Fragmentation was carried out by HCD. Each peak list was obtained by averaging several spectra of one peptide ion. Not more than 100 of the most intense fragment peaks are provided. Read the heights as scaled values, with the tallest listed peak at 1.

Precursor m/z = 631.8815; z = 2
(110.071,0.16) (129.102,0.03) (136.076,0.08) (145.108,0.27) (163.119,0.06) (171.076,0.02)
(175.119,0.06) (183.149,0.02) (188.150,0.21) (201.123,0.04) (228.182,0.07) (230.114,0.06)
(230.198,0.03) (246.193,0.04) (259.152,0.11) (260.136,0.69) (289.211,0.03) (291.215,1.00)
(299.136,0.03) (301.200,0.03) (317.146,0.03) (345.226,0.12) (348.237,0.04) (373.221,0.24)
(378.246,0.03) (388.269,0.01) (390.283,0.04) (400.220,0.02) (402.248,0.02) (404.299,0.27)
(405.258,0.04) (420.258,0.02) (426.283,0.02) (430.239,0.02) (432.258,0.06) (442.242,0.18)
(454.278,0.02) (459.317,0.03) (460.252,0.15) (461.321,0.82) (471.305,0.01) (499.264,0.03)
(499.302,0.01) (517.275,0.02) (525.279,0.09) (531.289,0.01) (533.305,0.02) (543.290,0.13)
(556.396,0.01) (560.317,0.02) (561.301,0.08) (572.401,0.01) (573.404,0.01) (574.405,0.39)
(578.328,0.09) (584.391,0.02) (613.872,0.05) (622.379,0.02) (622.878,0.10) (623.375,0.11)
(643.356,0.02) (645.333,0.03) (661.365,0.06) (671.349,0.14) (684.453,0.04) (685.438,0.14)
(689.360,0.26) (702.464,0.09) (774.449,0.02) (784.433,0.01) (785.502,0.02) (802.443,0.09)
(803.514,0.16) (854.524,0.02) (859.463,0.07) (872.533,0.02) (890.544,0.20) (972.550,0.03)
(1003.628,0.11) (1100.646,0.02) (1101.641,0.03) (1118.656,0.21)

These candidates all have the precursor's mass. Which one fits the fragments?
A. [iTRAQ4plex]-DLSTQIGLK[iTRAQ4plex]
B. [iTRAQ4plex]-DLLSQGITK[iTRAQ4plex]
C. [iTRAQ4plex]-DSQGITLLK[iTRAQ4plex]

It is A, [iTRAQ4plex]-DLSTQIGLK[iTRAQ4plex].

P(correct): 0.99
Fragment ions:
291.22: y1
404.30: y2
461.32: y3
574.41: y4
702.46: y5
803.51: y6
890.54: y7
1003.63: y8
260.14: b1
373.22: b2
460.25: b3
561.30: b4
689.36: b5
802.44: b6
859.46: b7
972.55: b8
556.40: y4-18
685.44: y5-17
785.50: y6-18
872.53: y7-18
442.24: b3-18
543.29: b4-18
671.35: b5-18
784.43: b6-18
345.23: a2
432.26: a3
533.31: a4
661.37: a5
774.45: a6
622.88: prec-18(2+)
623.38: prec-17(2+)
201.12: int(LS)
230.11: int(TQ)
299.14: int(STQ-18)
317.15: int(STQ)
400.22: int(TQIG)
145.11: cleaved tag